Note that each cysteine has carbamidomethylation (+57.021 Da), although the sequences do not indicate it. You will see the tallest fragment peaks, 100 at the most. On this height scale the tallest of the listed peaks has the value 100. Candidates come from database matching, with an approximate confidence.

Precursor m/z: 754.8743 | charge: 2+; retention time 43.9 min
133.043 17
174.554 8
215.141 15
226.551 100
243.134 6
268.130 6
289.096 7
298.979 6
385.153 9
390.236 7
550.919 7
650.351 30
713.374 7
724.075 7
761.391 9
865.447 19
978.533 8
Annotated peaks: y4 = 390.236, y6 +PY = 650.351, y8 +SQ = 865.447, y9 +L = 978.533, b2 +EL = 243.134, y7-NH3 = 761.391, b3-H2O = 385.153, a2 = 215.141, Imm-C(cam) = 133.043
Best match: ELCQLSQPYGSVK (0.90)
Modified residues: only the fixed ones
Backbone bonds with an ion: 5 of 12
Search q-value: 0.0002
Protein match: HECT-type E3 ubiquitin transferase (FOMPIDRAFT_1045646, S8EIH5)
Observed mass: 1507.734 Da
Residues whose order the peaks leave open: E1-L2, C3-Q4, S6-Q7, P8-Y9, G10-K13

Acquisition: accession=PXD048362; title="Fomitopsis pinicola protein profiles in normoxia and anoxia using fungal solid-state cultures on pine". Organism of origin: Fomitopsis pinicola. The proteins had been digested by trypsin. The mass spectrometer used for acquisition was Orbitrap Exploris 480.